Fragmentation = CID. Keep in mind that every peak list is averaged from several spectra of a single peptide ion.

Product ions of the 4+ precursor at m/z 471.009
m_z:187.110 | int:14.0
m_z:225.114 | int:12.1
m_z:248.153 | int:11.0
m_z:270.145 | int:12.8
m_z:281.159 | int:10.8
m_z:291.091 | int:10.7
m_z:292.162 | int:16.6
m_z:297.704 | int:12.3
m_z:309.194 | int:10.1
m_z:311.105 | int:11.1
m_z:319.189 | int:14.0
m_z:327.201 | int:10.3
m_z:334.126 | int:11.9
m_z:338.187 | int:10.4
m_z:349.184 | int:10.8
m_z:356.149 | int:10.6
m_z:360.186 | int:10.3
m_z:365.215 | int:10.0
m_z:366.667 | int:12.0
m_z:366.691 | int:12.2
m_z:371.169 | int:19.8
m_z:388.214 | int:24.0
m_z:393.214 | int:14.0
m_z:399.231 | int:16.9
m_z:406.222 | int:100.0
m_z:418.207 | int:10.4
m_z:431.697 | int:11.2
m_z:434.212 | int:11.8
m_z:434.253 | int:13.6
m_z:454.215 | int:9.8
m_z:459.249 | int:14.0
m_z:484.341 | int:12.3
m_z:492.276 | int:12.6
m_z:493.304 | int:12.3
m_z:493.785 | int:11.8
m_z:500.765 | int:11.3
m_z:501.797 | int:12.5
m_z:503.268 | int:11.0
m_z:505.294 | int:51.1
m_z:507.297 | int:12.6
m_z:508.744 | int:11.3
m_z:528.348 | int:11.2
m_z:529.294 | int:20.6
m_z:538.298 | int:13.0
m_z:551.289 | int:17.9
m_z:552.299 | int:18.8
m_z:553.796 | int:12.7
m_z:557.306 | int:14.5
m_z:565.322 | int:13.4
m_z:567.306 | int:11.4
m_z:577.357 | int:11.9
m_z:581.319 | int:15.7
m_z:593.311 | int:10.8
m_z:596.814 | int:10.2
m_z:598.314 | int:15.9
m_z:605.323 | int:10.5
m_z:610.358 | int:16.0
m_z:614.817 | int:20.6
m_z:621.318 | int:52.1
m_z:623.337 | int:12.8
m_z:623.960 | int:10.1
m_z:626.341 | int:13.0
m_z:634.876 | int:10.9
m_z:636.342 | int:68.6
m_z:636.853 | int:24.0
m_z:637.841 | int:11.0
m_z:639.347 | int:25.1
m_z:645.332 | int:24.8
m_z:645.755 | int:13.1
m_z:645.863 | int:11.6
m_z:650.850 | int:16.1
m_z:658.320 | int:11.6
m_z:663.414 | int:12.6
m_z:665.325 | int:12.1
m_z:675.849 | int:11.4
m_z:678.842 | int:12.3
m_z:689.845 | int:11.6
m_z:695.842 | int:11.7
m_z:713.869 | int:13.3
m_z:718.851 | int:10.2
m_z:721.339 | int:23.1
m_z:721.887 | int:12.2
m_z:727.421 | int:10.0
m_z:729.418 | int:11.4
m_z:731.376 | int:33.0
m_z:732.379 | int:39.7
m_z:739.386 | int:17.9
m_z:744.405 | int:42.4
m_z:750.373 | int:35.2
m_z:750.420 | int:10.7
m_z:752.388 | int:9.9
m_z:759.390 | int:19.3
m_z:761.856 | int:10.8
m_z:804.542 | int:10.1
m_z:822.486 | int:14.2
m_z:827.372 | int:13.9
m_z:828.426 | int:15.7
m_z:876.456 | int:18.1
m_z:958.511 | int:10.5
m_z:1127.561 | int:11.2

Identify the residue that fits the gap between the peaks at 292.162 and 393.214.
The gap equals 101.052 and corresponds to threonine (T), which has a residue mass of 101.048.

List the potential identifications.
KYTEVKPALTNMVSATK (confident, 99%)

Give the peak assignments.
248.15	y2
319.19	y3
406.22	y4
505.29	y5
636.34	y6
750.37	y7
292.16	b2
393.21	b3
621.32	b5
459.25	b8^2+
623.34	b11^2+
388.21	y4-H2O
731.38	b6-H2O
732.38	b6-NH3
366.69	b6-NH3^2+
828.43	b7-H2O
507.30	b9-NH3^2+
557.31	b10-H2O^2+
614.82	b11-NH3^2+
365.22	a3